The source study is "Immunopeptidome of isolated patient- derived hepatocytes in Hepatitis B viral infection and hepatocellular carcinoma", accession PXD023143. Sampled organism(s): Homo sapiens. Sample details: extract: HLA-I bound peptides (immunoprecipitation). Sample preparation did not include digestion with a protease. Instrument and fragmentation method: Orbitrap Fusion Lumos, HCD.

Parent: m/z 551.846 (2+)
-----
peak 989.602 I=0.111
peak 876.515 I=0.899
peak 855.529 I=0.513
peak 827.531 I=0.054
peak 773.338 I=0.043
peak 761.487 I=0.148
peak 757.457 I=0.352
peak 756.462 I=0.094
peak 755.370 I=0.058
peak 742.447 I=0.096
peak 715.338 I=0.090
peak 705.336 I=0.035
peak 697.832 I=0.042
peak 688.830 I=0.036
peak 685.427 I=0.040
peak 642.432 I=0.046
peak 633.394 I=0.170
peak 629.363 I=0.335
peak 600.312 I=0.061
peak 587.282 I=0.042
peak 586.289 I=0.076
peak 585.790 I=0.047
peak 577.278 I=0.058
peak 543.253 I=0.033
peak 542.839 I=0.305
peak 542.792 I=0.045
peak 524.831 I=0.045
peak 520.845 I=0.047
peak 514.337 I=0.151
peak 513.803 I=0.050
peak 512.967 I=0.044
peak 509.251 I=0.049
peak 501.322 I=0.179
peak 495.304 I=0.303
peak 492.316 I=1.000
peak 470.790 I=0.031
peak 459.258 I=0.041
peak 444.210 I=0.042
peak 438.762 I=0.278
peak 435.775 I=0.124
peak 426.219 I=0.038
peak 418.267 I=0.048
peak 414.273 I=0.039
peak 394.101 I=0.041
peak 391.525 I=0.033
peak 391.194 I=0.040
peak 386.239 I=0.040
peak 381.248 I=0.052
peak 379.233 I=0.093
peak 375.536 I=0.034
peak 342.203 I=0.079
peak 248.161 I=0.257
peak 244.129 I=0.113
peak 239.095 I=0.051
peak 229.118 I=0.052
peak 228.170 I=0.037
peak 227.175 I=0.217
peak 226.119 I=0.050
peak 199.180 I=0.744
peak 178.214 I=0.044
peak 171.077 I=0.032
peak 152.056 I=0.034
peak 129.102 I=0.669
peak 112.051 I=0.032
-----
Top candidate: IIDKSKAVKT, probability 99%
Mods: none | Elemental formula: C49H91N13O15 | Source protein: Hydroxymethylglutaryl-CoA synthase, mitochondrial (HMGCS2, P54868) | Location: 134-143 | Measured neutral mass: 1101.677 Da
Assigned peaks: 248.161 y2 | 418.267 y4 | 633.394 y6 | 761.487 y7 | 381.248 y7++ | 876.515 y8 | 438.762 y8++ | 989.602 y9 | 495.304 y9++ | 227.175 b2 | 342.203 b3 | 685.427 b6 | 756.462 b7 | 855.529 b8 | 492.316 b9++ | 199.180 a2 | 827.531 a8 | 542.839 precursor-H2O++ | 228.170 int(VK) | 229.118 int(ID) | 244.129 int(DK) | 386.239 int(SKAV) | 459.258 int(DKSK)